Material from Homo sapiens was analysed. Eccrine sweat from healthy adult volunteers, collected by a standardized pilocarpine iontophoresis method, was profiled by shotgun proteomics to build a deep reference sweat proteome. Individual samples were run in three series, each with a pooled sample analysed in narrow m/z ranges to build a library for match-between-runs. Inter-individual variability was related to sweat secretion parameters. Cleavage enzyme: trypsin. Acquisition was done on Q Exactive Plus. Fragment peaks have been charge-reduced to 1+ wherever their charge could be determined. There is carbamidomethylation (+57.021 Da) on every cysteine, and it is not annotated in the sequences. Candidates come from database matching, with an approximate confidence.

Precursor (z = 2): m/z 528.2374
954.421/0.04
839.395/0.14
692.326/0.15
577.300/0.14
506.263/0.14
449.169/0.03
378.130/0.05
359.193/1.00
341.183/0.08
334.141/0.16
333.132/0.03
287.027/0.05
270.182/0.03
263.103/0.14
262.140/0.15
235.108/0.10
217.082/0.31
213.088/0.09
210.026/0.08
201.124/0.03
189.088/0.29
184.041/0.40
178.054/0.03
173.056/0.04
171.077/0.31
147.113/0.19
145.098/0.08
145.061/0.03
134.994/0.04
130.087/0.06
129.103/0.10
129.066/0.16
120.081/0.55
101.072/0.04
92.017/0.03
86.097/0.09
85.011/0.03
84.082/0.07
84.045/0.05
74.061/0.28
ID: TN[Deamidated]FDAFPDK
Match confidence: secure, 99%
Mods: deamidation on N2
Molecular formula: C48H66N10O17
Calculated mass: 1054.4607 Da
Error: -0.5 ppm
Share of listed intensity explained: 73%
Backbone bonds with an ion: 8 of 8
Measured neutral mass: 1054.460 Da
Order taken from the database: none
Assigned peaks: y1 +K 147.113; y2 +D 262.140; y3 +P 359.193; y4 +F 506.263; y5 +A 577.300; y6 +D 692.326; y7 +F 839.395; y8 +N[Deamidated] 954.421; b2 +TN[Deamidated] 217.082; y1-H2O 129.103; y1-NH3 130.087; y3-H2O 341.183; a1 74.061; a2 189.088; internal PD 213.088; internal N[Deamidated]F-CO 235.108; internal N[Deamidated]F 263.103; internal FDA 334.141; internal N[Deamidated]FD 378.130; internal N[Deamidated]FDA 449.169; immonium K-NH3 84.082; immonium F 120.081